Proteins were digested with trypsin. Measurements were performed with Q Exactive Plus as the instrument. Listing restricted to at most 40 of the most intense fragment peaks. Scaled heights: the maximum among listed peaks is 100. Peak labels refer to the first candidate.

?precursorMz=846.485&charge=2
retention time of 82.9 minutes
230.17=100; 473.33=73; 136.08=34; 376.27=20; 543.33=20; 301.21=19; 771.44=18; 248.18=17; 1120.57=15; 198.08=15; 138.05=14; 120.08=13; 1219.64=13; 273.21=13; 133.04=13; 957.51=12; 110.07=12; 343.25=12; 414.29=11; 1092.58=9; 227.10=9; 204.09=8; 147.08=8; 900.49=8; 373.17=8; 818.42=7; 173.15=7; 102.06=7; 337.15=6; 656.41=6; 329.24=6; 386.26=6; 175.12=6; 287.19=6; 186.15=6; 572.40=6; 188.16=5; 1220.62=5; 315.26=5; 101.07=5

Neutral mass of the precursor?
1690.955 Da, found by subtracting 1.00728 from the m/z and multiplying the difference by 2.

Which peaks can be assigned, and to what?
  376.27 y1 +K(tmt)
  473.33 y2 +P
  572.40 y3 +V
  301.21 b1 +(tmt)-A
  414.29 b2 +L
  543.33 b3 +E
  656.41 b4 +L
  771.44 b5 +D
  900.49 b6 +E
  957.51 b7 +G
  1120.57 b8 +Y
  1219.64 b9 +V
  273.21 a1
  1092.58 a8
  102.06 E immonium
  136.08 Y immonium
  230.17 cleaved tag

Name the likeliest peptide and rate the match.
1) (tmt)-ALELDEGYVPK(tmt), 0.99

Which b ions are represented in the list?
b1, b2, b3, b4, b5, b6, b7, b8 and b9.

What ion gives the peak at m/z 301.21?
The peak at m/z 301.21 is the ion b1, which here means the first residue (A), charge 1+.

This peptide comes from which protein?
Albumin (ALB, P35747), residues 513 to 523.